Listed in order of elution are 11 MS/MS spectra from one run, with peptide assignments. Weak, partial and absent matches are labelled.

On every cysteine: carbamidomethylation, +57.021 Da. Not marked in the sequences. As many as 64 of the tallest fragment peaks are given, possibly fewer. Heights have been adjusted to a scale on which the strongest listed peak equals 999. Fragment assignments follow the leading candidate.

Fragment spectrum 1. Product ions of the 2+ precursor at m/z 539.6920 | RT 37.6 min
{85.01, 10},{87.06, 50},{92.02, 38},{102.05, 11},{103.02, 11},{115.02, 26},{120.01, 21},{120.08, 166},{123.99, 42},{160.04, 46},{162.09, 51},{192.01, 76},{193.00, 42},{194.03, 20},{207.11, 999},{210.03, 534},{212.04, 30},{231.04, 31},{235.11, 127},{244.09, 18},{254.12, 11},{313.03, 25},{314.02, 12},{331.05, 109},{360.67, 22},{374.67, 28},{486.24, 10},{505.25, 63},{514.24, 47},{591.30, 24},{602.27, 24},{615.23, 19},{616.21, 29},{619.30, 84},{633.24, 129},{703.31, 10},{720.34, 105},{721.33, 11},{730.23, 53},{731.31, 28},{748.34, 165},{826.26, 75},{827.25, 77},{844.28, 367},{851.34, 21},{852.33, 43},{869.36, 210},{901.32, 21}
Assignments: none made
Call: not identified

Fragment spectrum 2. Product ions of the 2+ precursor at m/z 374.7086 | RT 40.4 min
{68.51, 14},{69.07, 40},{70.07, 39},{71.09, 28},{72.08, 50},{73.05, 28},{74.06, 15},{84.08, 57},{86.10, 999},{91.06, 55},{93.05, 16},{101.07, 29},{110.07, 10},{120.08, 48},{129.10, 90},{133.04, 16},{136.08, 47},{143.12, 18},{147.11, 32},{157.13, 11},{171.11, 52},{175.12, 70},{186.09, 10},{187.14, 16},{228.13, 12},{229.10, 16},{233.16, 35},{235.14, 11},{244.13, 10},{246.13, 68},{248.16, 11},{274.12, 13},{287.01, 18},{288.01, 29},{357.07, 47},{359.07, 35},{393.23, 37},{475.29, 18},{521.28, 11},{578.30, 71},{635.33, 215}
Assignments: y1 at 175.12; y3 at 393.23; y4 at 521.28; y5 at 578.30; y6 at 635.33; b2 at 171.11; b3 at 228.13; a2 at 143.12; int(GQ) at 186.09; L/I immonium at 86.10; Q immonium at 101.07; F immonium at 120.08
Call: IGGQAFR - high
Molecular formula: C33H53N11O9
Calculated mass: 747.4028 Da
Cleavages seen: 5 of 6
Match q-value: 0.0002
Order not shown by the fragments: A5-F6

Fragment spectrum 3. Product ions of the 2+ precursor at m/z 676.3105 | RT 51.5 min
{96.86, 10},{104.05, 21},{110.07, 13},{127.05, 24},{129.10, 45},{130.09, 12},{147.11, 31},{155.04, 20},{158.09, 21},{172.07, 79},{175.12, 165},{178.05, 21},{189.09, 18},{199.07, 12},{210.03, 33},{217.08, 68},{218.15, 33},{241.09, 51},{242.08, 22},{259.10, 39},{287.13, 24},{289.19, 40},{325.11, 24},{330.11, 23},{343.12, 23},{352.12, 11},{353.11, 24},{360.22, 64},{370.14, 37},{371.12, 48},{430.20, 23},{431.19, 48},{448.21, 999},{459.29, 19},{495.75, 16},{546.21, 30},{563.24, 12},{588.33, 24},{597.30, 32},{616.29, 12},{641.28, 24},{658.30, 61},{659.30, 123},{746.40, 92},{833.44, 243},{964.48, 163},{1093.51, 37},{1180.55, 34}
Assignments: y1 at 147.11; y2 at 218.15; y3 at 289.19; y4 at 360.22; y5 at 459.29; y6 at 588.33; y8 at 746.40; y9 at 833.44; y10 at 964.48; y11 at 1093.51; y12 at 1180.55; b2 at 172.07; b3 at 259.10; y1-18 at 129.10; y1-17 at 130.09; b2-17 at 155.04; b3-18 at 241.09; b3-17 at 242.08; b4-18 at 370.14; b4-17 at 371.12; M immonium at 104.05
Call: GNSEMSASEVAAAK - high
Molecular formula: C53H90N16O23S
Calculated mass: 1350.6085 Da
Cleavages seen: 11 of 13
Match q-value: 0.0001
Order not shown by the fragments: G1-N2, A7-S8

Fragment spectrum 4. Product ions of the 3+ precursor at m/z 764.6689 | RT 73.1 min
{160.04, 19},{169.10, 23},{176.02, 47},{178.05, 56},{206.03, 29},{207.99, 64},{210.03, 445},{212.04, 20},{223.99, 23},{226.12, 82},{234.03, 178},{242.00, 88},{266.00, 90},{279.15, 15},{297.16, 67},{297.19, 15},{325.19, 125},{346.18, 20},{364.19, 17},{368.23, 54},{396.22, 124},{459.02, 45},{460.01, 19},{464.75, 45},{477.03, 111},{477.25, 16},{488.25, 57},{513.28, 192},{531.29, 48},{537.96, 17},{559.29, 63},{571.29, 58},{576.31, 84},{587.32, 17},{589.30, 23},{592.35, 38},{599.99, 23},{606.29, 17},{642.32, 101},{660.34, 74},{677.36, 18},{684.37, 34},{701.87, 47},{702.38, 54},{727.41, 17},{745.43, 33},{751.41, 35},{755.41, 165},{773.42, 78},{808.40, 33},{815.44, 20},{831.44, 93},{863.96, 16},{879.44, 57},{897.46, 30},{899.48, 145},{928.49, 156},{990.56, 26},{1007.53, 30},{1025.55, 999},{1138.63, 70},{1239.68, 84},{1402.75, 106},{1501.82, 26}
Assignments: none made
Call: no confident match

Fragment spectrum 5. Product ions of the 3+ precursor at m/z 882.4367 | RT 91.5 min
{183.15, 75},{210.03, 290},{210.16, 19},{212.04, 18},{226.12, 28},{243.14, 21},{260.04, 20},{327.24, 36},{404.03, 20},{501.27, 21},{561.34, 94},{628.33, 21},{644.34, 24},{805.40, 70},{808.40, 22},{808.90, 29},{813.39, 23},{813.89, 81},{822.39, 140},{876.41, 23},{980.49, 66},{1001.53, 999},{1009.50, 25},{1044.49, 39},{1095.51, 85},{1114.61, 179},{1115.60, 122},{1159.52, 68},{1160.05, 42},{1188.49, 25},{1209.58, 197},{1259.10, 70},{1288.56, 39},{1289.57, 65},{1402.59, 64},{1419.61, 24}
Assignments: none made
Call: unknown
Part of the spectrum fits: KVVEGDSAEEDENKLPVEDIVSSR, 3+, precursor 882.11. Ions: b3 at 327.24; y5 at 561.34; b6 at 628.33; y7 at 805.40; y9 at 1001.53; y10 at 1114.61; b12 at 1288.56

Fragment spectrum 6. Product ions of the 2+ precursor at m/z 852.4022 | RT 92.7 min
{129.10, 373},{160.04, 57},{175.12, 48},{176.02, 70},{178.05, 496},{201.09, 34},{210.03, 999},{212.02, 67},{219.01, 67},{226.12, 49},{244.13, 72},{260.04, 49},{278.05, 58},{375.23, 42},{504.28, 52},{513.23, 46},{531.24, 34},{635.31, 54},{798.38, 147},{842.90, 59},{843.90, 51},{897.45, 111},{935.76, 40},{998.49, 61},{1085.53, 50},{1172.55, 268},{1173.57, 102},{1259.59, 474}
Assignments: none made
Call: not identified

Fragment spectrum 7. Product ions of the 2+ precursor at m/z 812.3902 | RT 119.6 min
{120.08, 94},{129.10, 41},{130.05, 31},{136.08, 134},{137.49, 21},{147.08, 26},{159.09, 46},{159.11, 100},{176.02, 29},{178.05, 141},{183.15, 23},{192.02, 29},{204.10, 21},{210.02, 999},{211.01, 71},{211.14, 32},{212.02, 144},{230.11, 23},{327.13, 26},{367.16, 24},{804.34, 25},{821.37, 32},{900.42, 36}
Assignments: y1 at 147.08; y2 at 204.10; y3 at 367.16; y7 at 821.37; y1-17 at 130.05; y7-17 at 804.34; Y immonium at 136.08
Call: LLSYYYPQTQYGQ - fairly high
Molecular formula: C77H106N16O23
Calculated mass: 1622.7617 Da
Cleavages seen: 4 of 12
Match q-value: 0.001
Order not shown by the fragments: L1-Y6, P7-Q10

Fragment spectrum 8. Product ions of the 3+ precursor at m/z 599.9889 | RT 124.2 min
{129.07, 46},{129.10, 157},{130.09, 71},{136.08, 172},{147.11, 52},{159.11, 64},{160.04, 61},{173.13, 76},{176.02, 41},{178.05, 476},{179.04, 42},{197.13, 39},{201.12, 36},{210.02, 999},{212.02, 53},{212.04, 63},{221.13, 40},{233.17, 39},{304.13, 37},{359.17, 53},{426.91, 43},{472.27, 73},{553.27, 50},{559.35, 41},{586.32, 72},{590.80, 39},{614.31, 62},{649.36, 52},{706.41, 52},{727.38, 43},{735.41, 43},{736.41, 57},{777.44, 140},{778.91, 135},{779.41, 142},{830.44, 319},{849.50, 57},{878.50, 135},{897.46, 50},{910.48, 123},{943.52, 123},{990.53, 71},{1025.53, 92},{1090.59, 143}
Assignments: y1 at 147.11; y4 at 472.27; y5 at 586.32; y7 at 830.44; y8 at 943.52; y9 at 1090.59; y13(2+) at 778.91; b2 at 129.07; y1-18 at 129.10; y1-17 at 130.09; int(PFN) at 359.17; y13(2+) isotope at 779.41
Call: AGITEVHFLPFNPVEK - high
Molecular formula: C85H128N20O23
Calculated mass: 1796.9461 Da
Cleavages seen: 8 of 15
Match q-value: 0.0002
Order not shown by the fragments: A1-G2, T4-H7, P10-F11, P13-E15

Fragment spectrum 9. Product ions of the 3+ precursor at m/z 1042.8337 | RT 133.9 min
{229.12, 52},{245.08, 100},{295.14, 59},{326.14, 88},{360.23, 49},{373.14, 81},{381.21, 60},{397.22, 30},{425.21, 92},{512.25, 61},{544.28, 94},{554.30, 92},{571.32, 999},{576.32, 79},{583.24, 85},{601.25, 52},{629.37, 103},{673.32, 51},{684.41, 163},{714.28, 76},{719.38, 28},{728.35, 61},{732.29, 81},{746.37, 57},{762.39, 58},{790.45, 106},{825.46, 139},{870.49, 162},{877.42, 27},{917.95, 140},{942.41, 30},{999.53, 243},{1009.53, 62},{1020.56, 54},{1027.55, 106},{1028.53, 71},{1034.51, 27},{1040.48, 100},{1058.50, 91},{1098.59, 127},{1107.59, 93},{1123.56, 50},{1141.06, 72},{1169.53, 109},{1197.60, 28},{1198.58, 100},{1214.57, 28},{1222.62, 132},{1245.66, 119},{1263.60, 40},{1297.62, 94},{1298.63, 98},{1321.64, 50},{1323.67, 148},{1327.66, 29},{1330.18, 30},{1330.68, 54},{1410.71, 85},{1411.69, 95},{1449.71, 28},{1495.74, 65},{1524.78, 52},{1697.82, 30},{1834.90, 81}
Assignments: none made
Call: unknown

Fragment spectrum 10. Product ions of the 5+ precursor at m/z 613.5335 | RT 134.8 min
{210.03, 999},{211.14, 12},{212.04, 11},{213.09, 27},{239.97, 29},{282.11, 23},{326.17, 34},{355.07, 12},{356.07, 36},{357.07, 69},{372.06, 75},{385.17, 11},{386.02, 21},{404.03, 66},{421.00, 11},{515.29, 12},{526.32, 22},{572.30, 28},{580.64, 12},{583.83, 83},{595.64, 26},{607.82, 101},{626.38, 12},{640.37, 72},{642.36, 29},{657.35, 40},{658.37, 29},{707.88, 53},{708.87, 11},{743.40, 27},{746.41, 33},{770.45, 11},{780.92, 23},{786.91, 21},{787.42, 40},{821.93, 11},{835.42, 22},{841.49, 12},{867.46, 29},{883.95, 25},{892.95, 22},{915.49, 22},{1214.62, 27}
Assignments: none made
Call: unassigned

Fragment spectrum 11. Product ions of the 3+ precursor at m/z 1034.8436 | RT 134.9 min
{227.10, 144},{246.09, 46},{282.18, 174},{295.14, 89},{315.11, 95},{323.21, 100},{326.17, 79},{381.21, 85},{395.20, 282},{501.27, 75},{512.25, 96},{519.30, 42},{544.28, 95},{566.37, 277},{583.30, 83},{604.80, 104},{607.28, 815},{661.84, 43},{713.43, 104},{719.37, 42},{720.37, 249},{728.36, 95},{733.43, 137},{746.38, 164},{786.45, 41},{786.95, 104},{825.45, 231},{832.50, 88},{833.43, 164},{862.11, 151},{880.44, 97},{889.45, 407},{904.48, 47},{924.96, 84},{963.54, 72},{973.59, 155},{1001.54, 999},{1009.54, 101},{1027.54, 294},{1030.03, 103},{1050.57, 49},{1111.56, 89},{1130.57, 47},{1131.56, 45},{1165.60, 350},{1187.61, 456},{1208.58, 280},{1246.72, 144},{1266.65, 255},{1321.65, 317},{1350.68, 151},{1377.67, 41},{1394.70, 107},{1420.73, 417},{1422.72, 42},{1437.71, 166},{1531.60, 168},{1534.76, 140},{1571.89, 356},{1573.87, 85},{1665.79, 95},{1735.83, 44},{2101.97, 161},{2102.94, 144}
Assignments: y3 at 395.20; y5 at 607.28; y6 at 720.37; y8 at 904.48; y9 at 1001.54; y9(2+) at 501.27; y10 at 1130.57; y11 at 1187.61; y12 at 1350.68; y13 at 1437.71; b11 at 1208.58; b11(2+) at 604.80; b12 at 1321.65; b13 at 1420.73; b14 at 1534.76; b15 at 1665.79; b19 at 2101.97; y5-18(2+) at 295.14; b16-17 at 1735.83; int(EP) at 227.10; int(NM) at 246.09; int(PAL) at 282.18; int(LPD) at 326.17
Call: ALIAALEHNCDLVNMSYGEPALLPDYGR - fairly high
Molecular formula: C136H212N36O43S2
Calculated mass: 3101.4950 Da
Cleavages seen: 13 of 27
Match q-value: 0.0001
Order not shown by the fragments: A1-D11, A21-L22, P24-D25, Y26-R28

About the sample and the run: In terms of species, the sample is from Arabidopsis thaliana. Sample details: strain: Col-0; material: flower buds. The proteins had been digested by trypsin. Measured on Q Exactive.